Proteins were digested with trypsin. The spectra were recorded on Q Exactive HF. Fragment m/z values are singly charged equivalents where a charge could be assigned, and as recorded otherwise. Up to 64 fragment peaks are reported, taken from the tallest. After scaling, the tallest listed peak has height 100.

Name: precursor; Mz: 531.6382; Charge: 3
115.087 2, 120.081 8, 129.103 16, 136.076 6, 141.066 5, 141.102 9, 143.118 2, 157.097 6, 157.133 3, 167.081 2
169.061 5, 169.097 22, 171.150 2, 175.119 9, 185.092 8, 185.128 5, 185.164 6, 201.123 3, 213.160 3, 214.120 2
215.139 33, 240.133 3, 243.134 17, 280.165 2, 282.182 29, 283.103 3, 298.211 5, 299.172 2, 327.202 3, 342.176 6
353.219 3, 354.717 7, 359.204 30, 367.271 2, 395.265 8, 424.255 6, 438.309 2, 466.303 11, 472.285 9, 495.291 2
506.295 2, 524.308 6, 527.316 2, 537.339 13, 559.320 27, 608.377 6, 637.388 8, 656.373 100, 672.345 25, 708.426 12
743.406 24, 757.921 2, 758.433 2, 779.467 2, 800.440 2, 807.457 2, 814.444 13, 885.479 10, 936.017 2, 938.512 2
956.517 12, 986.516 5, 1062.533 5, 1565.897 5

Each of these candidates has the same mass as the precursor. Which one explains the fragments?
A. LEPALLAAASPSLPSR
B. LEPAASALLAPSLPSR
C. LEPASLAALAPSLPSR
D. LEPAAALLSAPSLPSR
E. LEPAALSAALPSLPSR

A, i.e. LEPALLAAASPSLPSR. b and y ions that find a matching peak: 15 for A, 7 for B, 7 for C, 9 for D and 7 for E.

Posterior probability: 99%
Peak annotations:
175.119 → y1
359.204 → y3
472.285 → y4
559.320 → y5
280.165 → y5++
656.373 → y6
743.406 → y7
814.444 → y8
885.479 → y9
956.517 → y10
243.134 → b2
524.308 → b5
637.388 → b6
708.426 → b7
779.467 → b8
342.176 → y3-NH3
938.512 → y10-H2O
506.295 → b5-H2O
215.139 → a2
141.102 → PA-CO internal
157.097 → SP-CO internal
157.133 → AL-CO internal
167.081 → SP-H2O internal
169.097 → PA internal
185.092 → SP internal
185.128 → AL internal
201.123 → SL internal
214.120 → AAA internal
282.182 → PAL internal
298.211 → ALL internal
327.202 → LAAA internal
395.265 → PALL internal
466.303 → PALLA internal
537.339 → PALLAA internal